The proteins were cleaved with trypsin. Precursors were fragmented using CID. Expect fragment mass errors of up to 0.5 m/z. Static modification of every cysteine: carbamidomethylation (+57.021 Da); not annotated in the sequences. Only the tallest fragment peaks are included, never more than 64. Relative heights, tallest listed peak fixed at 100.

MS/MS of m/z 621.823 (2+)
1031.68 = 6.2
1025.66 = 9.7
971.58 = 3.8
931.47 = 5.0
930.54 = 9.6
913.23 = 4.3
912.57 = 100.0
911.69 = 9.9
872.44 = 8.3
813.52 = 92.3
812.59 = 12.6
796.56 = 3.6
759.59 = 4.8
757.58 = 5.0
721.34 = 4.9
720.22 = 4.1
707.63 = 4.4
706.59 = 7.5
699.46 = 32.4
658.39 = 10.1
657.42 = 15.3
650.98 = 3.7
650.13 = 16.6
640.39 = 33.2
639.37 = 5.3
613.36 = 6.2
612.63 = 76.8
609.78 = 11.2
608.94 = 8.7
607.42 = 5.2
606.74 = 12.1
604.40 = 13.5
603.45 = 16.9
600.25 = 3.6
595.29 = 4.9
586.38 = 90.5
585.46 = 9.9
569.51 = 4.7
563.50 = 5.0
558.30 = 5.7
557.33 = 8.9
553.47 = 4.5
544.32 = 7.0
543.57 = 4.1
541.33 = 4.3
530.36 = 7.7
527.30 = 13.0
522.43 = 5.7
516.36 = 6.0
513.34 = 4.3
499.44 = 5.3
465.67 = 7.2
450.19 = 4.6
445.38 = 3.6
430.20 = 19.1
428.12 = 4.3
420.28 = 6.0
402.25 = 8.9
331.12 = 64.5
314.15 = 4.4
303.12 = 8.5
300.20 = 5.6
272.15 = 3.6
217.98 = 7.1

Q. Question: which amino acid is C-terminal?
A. K, lysine.

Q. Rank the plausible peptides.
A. CGIVNLPYGGGK[Label:13C(6)15N(2)]
Confidence: very high

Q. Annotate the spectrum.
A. y6 = 586.38, y7 +L = 699.46, y8 +N = 813.52, y9 +V = 912.57, y10 +I = 1025.66, y10^2 = 513.34, b2 +CG = 217.98, b3 +I = 331.12, b4 +V = 430.20, b5 +N = 544.32, b6 +L = 657.42, b10 = 1031.68, y8-NH3 = 796.56, b5-NH3 = 527.30, b6-H2O = 639.37, b6-NH3 = 640.39, a3 = 303.12, a4 = 402.25, a5 = 516.36, prec-H2O^2 = 612.63